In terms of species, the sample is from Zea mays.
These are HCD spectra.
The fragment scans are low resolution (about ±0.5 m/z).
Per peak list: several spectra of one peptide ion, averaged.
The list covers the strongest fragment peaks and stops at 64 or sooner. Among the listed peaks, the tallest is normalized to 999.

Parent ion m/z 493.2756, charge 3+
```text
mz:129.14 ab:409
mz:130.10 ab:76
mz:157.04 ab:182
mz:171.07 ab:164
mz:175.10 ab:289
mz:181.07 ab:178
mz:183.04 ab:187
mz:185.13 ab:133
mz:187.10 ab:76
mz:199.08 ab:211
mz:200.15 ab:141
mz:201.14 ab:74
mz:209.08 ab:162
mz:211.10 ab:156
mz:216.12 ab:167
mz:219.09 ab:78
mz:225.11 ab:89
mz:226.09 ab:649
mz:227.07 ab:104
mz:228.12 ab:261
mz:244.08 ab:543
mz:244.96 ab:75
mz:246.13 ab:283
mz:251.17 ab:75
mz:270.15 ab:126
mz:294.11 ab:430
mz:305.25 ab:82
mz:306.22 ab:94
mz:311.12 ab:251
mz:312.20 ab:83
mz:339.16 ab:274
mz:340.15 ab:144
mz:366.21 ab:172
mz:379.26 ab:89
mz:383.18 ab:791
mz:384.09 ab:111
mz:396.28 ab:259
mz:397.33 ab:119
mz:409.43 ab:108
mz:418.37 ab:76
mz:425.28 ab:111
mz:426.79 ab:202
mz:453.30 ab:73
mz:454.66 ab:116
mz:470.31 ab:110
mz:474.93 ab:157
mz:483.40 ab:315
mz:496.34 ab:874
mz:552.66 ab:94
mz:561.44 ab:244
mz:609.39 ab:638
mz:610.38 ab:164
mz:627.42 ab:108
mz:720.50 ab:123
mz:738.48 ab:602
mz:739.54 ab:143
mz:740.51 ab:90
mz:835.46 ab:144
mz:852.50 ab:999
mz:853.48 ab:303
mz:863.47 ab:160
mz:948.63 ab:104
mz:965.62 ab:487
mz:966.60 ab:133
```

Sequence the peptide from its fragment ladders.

Neutral precursor mass: 1476.805 Da, from m/z 493.2756 at charge 3+.

y series, read from the C-terminus, starting from water plus a proton (19.018):
y1 175.10: +156.08 = R
y2 246.13: +71.03 = A
y3 383.18: +137.05 = H
y4 496.34: +113.16 = L/I
y5 609.39: +113.05 = L/I
y6 738.48: +129.09 = E
y7 852.50: +114.02 = N
y8 965.62: +113.12 = L/I
Subtracting the last y ion from MH+: 512.19 = a gap, left open

So far the sequence reads [512.19]LNELLHAR, with masses in place of the unread parts. Leu and Ile weigh the same, so both are written L.

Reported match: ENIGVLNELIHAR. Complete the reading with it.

- ENIGV: calculated 512.259, observed 512.19
Whole peptide: calculated 1476.805 Da, measured 1476.805.

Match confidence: 99%
Annotated peaks:
y7	852.50
y4	496.34
y3	383.18
b2-H2O	226.09
y5	609.39
y6	738.48
b2	244.08
y8	965.62
y8²⁺	483.40
y7 isotope	853.48
y1	175.10
y2	246.13
b3-H2O	339.16
y2-H2O	228.12
b4-H2O	396.28
y10²⁺	561.44
y7²⁺	426.79
y3-NH3	366.21
a2	216.12
y5 isotope	610.38
y7-NH3	835.46
y6 isotope	739.54
y8 isotope	966.60
y3 isotope	384.09